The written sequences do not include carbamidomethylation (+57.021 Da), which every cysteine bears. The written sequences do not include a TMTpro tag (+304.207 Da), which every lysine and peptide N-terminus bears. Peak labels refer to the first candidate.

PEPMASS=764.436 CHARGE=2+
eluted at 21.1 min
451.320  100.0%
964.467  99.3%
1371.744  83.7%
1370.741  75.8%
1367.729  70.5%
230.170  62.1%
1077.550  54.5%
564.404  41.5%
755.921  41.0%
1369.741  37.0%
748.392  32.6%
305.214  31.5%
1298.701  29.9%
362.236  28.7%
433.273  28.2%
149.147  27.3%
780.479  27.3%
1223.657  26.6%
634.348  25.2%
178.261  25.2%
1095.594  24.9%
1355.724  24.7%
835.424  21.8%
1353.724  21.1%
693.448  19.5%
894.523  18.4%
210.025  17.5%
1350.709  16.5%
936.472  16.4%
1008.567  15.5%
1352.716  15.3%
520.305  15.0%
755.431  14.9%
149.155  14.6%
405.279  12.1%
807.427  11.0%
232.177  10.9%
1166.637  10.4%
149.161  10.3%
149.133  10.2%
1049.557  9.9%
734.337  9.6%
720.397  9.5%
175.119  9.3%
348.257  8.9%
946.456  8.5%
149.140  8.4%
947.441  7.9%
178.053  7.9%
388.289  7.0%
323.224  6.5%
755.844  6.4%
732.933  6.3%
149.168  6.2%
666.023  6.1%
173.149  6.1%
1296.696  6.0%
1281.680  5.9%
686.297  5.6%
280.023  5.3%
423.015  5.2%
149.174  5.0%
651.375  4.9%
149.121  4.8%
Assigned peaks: 451.32 y1 +K, 564.40 y2 +I, 693.45 y3 +E, 780.48 y4 +S, 894.52 y5 +N, 1008.57 y6 +N, 1095.59 y7 +S, 1166.64 y8 +A, 362.24 b1 +G, 433.27 b2 +A, 520.31 b3 +S, 634.35 b4 +N, 748.39 b5 +N, 835.42 b6 +S, 964.47 b7 +E, 1077.55 b8 +I, 946.46 b7-H2O, 947.44 b7-NH3, 405.28 a2, 720.40 a5, 807.43 a6, 936.47 a7, 1049.56 a8, 755.43 precursor-H2O²⁺, 755.92 precursor-NH3²⁺, 305.21 cleaved tag
Possible identities:
#1 GASNNSEIK	0.99
Formula: C52[13C]14H112N14[15N]4O22 | Explained intensity: 51% | Protein's organism: Mus musculus | Order not fixed by the main ion series: none

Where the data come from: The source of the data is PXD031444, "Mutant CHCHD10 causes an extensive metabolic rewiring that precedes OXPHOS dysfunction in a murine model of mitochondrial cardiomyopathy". Derived from Mus musculus. The sample: material: heart. The digestion used trypsin. Mass spectrometer: Orbitrap Fusion Lumos. Fragmentation method: HCD.